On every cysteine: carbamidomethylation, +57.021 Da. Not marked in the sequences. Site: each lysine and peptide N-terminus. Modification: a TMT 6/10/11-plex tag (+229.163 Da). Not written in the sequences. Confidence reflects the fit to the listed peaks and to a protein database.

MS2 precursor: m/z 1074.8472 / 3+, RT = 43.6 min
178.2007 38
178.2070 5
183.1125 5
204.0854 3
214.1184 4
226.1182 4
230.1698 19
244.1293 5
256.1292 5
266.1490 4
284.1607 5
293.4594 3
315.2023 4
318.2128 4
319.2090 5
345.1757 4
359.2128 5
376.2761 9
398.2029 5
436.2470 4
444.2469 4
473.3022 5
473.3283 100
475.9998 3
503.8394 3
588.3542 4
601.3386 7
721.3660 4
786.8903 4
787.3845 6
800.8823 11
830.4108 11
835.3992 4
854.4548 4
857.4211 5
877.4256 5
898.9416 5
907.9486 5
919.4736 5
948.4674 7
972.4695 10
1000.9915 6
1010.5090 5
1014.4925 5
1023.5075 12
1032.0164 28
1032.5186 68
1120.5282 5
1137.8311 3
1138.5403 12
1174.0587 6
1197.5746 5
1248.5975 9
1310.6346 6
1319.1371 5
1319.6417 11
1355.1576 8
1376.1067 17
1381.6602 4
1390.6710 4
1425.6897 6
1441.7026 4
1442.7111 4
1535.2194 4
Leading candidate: ELENRPQENTCITETTEACEDPK
Probability correct: 99%
Theoretical neutral mass: 3221.5222 Da; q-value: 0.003; Protein match: DnaJ homolog subfamily C member 21 (Dnajc21, E9Q8D0); Residues: 426-448
Labelled peaks: cleaved tag (230.1698); b1 (359.2128); y1 (376.2761); b5²⁺ (436.2470); y2 (473.3283); y3 (588.3542); b3 (601.3386); b11²⁺ (800.8823); b5-NH3 (854.4548); b12²⁺ (857.4211); y5 (877.4256); b13-H2O²⁺ (898.9416); b13²⁺ (907.9486); y6 (948.4674); b14²⁺ (972.4695)

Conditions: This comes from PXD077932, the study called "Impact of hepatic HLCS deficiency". The sample was obtained from Mus musculus. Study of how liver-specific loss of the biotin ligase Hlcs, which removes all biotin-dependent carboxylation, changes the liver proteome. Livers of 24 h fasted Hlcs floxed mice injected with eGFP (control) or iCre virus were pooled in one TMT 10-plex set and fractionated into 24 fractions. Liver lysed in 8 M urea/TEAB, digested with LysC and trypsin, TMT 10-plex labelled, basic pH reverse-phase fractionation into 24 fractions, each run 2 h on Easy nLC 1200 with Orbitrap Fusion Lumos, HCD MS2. Sample details: run type: fraction series; material: liver; genotype: Hlcs floxed; time: 24 h fasted; tmt mix: eGFP-injected control and iCre-injected Hlcs liver knockout; fraction: 5. The protease here was trypsin. Which instrument and fragmentation? Orbitrap Fusion Lumos and HCD.